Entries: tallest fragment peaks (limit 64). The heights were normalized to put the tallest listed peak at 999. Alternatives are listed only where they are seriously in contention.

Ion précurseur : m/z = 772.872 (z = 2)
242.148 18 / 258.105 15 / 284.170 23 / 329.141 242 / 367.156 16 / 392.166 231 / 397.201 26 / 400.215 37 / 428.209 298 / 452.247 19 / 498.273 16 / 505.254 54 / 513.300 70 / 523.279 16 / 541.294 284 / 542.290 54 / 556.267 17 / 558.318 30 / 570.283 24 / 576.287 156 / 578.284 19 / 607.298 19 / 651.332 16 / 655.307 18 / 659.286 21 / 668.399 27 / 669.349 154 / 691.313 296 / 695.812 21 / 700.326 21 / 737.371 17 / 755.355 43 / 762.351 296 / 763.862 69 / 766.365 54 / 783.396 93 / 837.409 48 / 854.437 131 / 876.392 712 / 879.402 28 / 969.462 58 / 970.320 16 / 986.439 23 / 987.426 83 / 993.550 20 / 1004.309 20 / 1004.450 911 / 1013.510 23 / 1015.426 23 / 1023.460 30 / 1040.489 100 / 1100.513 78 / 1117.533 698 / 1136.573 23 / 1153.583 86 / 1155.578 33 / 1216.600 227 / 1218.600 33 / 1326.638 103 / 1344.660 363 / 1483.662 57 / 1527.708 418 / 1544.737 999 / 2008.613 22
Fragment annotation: y3 +GC[+57.0215]R at 392.166, y4 +L at 505.254, y5 +A at 576.287, y6 +D at 691.313, y7 +A at 762.351, y8 +N at 876.392, y9 +Q at 1004.450, y10 +L at 1117.533, y11 +V at 1216.600, y12 +Q at 1344.660, b3 +AEQ at 329.141, b4 +V at 428.209, b5 +L at 541.294, b6 +Q at 669.349, b7 +N at 783.396, b8 +A at 854.437, b9 +D at 969.462, b10 +A at 1040.489, b11 +L at 1153.583, y9-H2O at 986.439, y9-NH3 at 987.426, y10-NH3 at 1100.513, y12-H2O at 1326.638, b5-H2O at 523.279, b6-H2O at 651.332, b7-NH3 at 766.365, b8-NH3 at 837.409, b10-NH3 at 1023.460, b11-NH3 at 1136.573, a4 at 400.215, a5 at 513.300, parent-H2O²⁺ at 763.862, parent at 1544.737, internal-LQ at 242.148, internal-EQ at 258.105
Interpretation: AEQVLQNADALGC[+57.0215]R [0.99]
Formula: C62H105N21O23S
Backbone bonds with an ion: 10 of 13
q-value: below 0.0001
Protein match: Fimbrin (PDIGIT_LOCUS8514, A0A9W4XKY7)
Protein's organism: Periconia digitata
Observed mass: 1543.729 Da

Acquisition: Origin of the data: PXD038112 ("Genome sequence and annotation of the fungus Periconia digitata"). The sample under study is from Periconia digitata. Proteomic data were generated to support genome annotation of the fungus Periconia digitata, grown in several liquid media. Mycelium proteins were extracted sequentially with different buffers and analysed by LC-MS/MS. Recorded for this sample: strain: Y3 (CNCM I-4278); material: mycelium. Protein digestion was performed with trypsin. MS used: timsTOF Pro.